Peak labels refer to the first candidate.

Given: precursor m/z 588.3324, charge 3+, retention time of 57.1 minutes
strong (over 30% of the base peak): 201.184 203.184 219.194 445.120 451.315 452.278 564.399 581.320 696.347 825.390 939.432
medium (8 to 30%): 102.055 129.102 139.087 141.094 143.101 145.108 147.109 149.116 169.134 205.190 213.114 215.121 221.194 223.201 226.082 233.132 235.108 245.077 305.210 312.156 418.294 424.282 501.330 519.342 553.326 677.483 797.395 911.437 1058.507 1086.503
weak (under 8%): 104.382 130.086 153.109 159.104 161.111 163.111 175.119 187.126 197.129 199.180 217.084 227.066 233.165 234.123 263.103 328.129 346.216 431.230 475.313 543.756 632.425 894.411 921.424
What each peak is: 451.32 [y1], 939.43 [b5], 696.35 [b3], 564.40 [y2], 452.28 [b1], 825.39 [b4], 581.32 [b2], 305.21 [whole tag], 424.28 [a1], 245.08 [ED internal], 911.44 [a5], 102.06 [immonium E], 677.48 [y3], 1058.51 [a6], 1086.50 [b6], 797.40 [a4], 553.33 [a2], 217.08 [ED-28 internal], 227.07 [ED-18 internal], 921.42 [b5-18]
Match: (+304.21)-FEDENFILK(+304.21)
Est. probability: 99%
Molecular formula: C68[13C]14H127N17[15N]2O23
Mass error: -0.5 ppm
Intensity explained: 52%

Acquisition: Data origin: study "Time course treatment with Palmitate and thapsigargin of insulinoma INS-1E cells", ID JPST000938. Taxonomy: Rattus rattus. Rat INS-1E insulinoma cells were treated with palmitate or thapsigargin over a time course (0, 4, 16, 24 h) in biological duplicate, each set labelled with iTRAQ 8-plex. The study maps the beta-cell proteome response to lipotoxicity and ER stress. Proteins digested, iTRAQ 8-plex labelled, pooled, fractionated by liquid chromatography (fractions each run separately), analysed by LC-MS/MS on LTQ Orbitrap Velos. Experimental condition: material: INS-1E insulinoma cells; strain: INS-1E. Enzyme: trypsin. Instrument: LTQ Orbitrap Velos (fragmentation by HCD).